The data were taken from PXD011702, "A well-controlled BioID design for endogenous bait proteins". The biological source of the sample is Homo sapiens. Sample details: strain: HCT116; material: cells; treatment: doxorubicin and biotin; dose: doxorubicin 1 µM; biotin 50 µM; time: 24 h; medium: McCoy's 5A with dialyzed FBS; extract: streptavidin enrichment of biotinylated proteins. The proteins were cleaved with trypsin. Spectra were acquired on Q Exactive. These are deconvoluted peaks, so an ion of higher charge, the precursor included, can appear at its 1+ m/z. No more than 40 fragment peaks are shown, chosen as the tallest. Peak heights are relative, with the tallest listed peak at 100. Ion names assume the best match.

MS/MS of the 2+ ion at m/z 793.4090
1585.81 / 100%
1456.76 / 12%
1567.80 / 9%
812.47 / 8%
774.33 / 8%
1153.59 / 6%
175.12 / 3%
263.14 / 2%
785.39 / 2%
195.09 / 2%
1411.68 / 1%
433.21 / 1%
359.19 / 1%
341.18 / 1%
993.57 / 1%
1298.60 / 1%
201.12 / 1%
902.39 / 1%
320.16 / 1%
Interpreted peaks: 175.12 y1+, 812.47 y6+, 1153.59 y9+, 1456.76 y11+, 433.21 b3+, 774.33 b6+, 902.39 b7+, 1298.60 b10+, 1411.68 b11+, 1585.81 prec+
Shortlist:
1. EFRPEDQPWLLR (99%)
Mods: none
Formula: C73H108N20O20
Precursor error: -0.9 ppm
Backbone bonds with an ion: 6 of 11
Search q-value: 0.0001
From protein: General transcription factor IIF subunit 1 (GTF2F1, P35269)
Position in protein: 90-101
Neutral mass: 1584.803 Da
Residues the ladder does not order: F2-R3, P4-D6, P8-L10